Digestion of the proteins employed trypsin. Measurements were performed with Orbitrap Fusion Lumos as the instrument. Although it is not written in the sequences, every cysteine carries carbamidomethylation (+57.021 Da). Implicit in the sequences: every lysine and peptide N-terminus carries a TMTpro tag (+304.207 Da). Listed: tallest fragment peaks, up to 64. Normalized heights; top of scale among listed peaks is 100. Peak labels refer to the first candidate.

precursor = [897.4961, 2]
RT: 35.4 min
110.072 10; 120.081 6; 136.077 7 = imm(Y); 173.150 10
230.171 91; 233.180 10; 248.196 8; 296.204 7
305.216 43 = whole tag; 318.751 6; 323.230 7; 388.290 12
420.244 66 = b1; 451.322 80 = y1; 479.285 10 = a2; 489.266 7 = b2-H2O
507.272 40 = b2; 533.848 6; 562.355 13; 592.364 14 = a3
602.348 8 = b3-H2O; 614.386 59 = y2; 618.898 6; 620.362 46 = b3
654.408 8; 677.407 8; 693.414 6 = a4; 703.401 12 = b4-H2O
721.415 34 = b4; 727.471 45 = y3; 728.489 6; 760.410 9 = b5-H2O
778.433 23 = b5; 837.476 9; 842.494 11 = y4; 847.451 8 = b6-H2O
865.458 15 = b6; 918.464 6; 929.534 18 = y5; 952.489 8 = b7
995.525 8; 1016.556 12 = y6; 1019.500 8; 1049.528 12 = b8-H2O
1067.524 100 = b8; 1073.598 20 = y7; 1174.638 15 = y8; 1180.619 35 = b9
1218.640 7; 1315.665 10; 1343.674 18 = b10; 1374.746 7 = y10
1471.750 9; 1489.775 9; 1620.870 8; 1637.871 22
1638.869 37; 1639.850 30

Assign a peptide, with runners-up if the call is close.
DSLTGSSDLYK (99%)

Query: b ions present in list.
b1, b2, b3, b4, b5, b6, b7, b8, b9 and b10.

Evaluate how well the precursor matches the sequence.
Since the calculated m/z is 897.4925, the error works out to +4.0 ppm.